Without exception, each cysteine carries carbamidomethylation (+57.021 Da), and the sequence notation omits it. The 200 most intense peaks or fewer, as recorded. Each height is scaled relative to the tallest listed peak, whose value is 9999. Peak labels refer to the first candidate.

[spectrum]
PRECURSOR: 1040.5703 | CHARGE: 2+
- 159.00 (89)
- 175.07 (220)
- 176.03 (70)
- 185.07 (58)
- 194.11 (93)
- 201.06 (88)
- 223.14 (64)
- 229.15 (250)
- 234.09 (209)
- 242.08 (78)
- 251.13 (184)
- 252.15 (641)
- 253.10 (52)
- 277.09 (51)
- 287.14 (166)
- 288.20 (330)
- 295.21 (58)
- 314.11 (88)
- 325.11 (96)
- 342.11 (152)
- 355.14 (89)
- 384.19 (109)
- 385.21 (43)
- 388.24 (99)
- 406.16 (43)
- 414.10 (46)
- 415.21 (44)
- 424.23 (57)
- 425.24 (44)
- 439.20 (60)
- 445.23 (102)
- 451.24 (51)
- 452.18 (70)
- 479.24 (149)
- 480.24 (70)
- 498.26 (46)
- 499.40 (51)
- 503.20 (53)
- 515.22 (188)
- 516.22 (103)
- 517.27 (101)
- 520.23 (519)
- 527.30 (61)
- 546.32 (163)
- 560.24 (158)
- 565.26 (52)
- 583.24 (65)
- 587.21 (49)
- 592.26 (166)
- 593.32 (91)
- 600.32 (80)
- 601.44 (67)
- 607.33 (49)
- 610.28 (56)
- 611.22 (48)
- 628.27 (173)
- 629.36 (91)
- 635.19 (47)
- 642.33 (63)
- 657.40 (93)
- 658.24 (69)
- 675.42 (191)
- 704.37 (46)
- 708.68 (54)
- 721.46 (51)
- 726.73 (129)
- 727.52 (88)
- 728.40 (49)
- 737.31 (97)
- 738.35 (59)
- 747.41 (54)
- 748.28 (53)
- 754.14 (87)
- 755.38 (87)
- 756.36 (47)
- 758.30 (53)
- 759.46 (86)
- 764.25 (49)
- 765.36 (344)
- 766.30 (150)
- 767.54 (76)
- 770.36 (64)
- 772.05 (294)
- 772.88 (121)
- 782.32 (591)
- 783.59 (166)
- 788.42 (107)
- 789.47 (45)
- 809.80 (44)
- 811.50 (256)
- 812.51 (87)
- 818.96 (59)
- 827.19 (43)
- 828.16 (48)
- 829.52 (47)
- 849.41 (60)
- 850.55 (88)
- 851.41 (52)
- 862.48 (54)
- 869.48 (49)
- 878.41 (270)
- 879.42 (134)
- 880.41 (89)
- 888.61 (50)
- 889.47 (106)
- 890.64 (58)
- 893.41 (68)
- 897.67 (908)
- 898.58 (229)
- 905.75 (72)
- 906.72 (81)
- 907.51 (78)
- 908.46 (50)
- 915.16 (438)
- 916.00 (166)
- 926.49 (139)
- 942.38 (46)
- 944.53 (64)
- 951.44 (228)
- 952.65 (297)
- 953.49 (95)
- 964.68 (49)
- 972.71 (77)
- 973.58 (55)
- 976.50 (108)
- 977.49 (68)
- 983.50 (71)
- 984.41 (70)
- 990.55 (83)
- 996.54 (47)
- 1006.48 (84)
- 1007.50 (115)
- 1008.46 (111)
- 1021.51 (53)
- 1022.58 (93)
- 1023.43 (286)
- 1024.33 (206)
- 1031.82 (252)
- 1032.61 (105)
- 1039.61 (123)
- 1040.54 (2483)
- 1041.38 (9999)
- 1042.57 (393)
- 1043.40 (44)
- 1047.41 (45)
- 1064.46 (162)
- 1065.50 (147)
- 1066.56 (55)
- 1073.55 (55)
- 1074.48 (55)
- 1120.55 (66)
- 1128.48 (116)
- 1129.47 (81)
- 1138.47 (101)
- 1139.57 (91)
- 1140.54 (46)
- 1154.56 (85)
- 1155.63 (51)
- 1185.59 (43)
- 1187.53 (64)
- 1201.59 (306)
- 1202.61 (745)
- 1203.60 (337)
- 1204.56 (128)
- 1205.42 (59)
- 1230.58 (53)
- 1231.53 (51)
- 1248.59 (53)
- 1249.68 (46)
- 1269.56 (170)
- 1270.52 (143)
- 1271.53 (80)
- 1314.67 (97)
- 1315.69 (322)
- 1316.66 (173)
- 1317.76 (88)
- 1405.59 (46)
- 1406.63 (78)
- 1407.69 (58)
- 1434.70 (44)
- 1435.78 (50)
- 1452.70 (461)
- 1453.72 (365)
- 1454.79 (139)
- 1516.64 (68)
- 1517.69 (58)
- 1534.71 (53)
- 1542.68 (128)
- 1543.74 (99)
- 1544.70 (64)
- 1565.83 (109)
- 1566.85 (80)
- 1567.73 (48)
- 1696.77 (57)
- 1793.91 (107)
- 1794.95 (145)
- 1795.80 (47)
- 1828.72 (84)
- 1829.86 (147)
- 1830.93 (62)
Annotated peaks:
* 252.15 = y2 +PK[Label:13C(6)15N(2)]
* 388.24 = y3 +K[Label:13C(6)15N(2)]
* 445.23 = y4 +G
* 546.32 = y5 +T
* 675.42 = y6 +E
* 811.50 = y7 +K[Label:13C(6)15N(2)]
* 926.49 = y8 +D
* 520.23 = y9 2+ +L
* 1202.61 = y10 +Y
* 1315.69 = y11 +I
* 1452.70 = y12 +H
* 1565.83 = y13 +I
* 783.59 = y13 2+
* 1793.91 = y15 +PM
* 897.67 = y15 2+
* 159.00 = b2 +TG
* 287.14 = b3 +Q
* 384.19 = b4 +P
* 515.22 = b5 +M
* 628.27 = b6 +I
* 765.36 = b7 +H
* 878.41 = b8 +I
* 1154.56 = b10 +YL
* 1269.56 = b11 +D
* 1405.59 = b12 +K[Label:13C(6)15N(2)]
* 1534.71 = b13 +E
* 915.16 = b16 2+ +TGK[Label:13C(6)15N(2)]
* 234.09 = y2-H2O
* 1021.51 = y9-H2O
* 1022.58 = y9-NH3
* 1185.59 = y10-NH3
* 1434.70 = y12-H2O
* 1435.78 = y12-NH3
* 952.65 = y16-H2O 2+
* 498.26 = b5-NH3
* 610.28 = b6-H2O
* 747.41 = b7-H2O
* 1023.43 = b9-H2O
* 1516.64 = b13-H2O
* 600.32 = a6
* 737.31 = a7
* 629.36 = b6 isotope
* 766.30 = b7 isotope
* 812.51 = y7 isotope
* 879.42 = b8 isotope
* 1024.33 = b9-H2O isotope
* 1155.63 = b10 isotope
* 1203.60 = y10 isotope
* 1270.52 = b11 isotope
* 1316.66 = y11 isotope
* 1453.72 = y12 isotope
* 1566.85 = y13 isotope
* 1794.95 = y15 isotope
Sequences that fit:
1) TGQPMIHIYLDK[Label:13C(6)15N(2)]ETGK[Label:13C(6)15N(2)]PK[Label:13C(6)15N(2)]: confident
Modified residues: a heavy SILAC label on K12, a heavy SILAC label on K16 and a heavy SILAC label on K18; Elemental formula: C74[13C]18H150N18[15N]6O27S; Error: +0.6 ppm; Protein match: RNA-binding protein EWS (EWSR1, Q01844); Species: Homo sapiens; Stretches of unproven order: T1-G2, P17-K18

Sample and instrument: organism=Homo sapiens. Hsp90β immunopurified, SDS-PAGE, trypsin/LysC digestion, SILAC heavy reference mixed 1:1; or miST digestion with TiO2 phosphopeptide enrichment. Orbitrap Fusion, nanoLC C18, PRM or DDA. MS/MS acquired on Orbitrap Fusion. The fragment scans are low resolution (about ±0.5 m/z).